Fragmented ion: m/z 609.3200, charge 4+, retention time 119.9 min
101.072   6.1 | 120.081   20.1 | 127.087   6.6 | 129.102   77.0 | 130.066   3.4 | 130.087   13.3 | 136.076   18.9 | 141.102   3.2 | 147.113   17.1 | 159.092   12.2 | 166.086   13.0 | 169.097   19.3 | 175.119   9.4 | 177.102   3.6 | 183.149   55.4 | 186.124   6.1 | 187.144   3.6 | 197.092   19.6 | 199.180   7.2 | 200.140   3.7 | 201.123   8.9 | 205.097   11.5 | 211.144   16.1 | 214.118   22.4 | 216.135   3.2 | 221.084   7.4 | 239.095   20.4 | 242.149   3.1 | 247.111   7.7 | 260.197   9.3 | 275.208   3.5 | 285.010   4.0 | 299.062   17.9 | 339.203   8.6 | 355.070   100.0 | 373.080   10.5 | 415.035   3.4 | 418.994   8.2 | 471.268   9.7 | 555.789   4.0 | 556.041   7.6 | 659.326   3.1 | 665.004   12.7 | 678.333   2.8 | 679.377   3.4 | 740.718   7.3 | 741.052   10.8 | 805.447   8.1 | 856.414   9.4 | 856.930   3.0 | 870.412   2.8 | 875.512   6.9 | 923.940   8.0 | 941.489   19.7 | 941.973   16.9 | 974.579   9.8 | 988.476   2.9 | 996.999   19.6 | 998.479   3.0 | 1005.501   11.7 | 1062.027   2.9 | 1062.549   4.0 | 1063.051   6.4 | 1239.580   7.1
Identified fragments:
147.113,y1 +K
275.208,y2 +K
1239.580,y9
856.414,y13(2+)
941.489,y15(2+) +GL
1005.501,y16(2+) +Q
740.718,y18(3+) +PI
555.789,y18(4+)
214.118,b2 +VN
129.102,y1-H2O
130.087,y1-NH3
996.999,y16-NH3(2+)
197.092,b2-NH3
856.930,b15-NH3(2+)
186.124,a2
242.149,int GLA
339.203,int PIQ
101.072,Imm-Q
136.076,Imm-Y
159.092,Imm-W
556.041,y18(4+) iso1
741.052,y18(3+) iso1
Peptide matches:
1. VNPIQGLASKWDYEKNEWKK picked at isotope +1 [90%]
Mods: none; Molecular formula: C112H169N29O32; Bond coverage: 7 of 19; Source protein: Cytochrome c oxidase subunit 4 isoform 1, mitochondrial (COX4I1, P13073); Position in protein: 150-169; Species: Homo sapiens; Neutral mass: 2433.251 Da (M+1 peak)

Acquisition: The sample derives from Homo sapiens. The sample: material: peripheral blood mononuclear cells; treatment: inflammatory stimulation plus dexamethasone; extract: cytoplasmic proteins. The proteins were cleaved with trypsin. Fragmented by HCD.